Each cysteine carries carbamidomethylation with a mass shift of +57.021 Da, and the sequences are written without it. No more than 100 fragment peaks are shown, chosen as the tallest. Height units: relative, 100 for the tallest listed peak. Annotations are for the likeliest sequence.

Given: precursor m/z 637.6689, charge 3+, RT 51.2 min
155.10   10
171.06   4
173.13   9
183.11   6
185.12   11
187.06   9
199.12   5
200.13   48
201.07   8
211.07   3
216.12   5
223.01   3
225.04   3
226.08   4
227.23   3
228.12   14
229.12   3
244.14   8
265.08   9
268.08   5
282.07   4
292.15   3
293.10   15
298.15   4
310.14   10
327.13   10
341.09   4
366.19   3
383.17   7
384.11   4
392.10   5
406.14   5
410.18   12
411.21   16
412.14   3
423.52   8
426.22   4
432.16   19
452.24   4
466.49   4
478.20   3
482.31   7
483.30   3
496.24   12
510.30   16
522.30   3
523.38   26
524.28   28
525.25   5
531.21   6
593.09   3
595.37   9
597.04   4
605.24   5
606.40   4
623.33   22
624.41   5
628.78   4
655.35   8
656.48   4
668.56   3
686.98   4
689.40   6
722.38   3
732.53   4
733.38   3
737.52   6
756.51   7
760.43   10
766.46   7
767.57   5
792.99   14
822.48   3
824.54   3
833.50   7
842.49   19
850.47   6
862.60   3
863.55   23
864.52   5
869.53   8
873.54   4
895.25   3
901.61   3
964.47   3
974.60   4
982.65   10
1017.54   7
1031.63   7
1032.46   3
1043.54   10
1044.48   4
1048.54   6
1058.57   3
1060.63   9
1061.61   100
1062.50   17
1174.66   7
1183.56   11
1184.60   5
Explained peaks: {"185.12": "y(1) +R(+10)", "410.18": "y(3) +PQ", "523.38": "y(4) +L", "766.46": "y(6) +QD", "863.55": "y(7) +P", "964.47": "y(8) +T", "1061.61": "y(9) +P", "1174.66": "y(10) +I", "792.99": "y(14)++", "842.49": "y(15)++ +V", "228.12": "b(2) +NL", "327.13": "b(3) +V", "850.47": "b(8)", "1048.54": "b(10) +PT", "1043.54": "y(9)-H2O", "310.14": "b(3)-NH3", "411.21": "b(4)-NH3", "200.13": "a(2)", "432.16": "y(7)++ or y(11)-H2O+++", "412.14": "b(4)-NH3 isotope", "864.52": "y(7) isotope", "1044.48": "y(9)-H2O isotope", "1062.50": "y(9) isotope"}
Match: NLVTGDHIPTPQDLPQR(+10)
Reliability: 98%
Chemical formula: C76[13C]6H133N21[15N]4O27
Backbone bonds with an ion: 10 of 16
Protein match: Alpha-endosulfine (ENSA, O43768)
Position in protein: 90-106
Precursor neutral mass: 1909.985 Da

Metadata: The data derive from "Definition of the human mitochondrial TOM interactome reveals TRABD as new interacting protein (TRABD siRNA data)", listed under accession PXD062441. The sample analysed here came from Homo sapiens. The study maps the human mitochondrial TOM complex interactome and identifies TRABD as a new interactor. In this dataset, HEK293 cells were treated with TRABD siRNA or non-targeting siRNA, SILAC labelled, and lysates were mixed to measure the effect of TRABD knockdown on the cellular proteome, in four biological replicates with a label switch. Sample details: strain: HEK293 Flp-In T-REx; material: whole cell lysate; medium: SILAC DMEM high glucose with 10% dialyzed FBS; time: 72 h after siRNA transfection; silac mix: TRABD siRNA versus non-targeting siRNA. Protease for the digest: trypsin. Tandem mass spectra were obtained on Orbitrap Ascend by means of HCD fragmentation. Expect fragment mass errors of up to 0.5 m/z.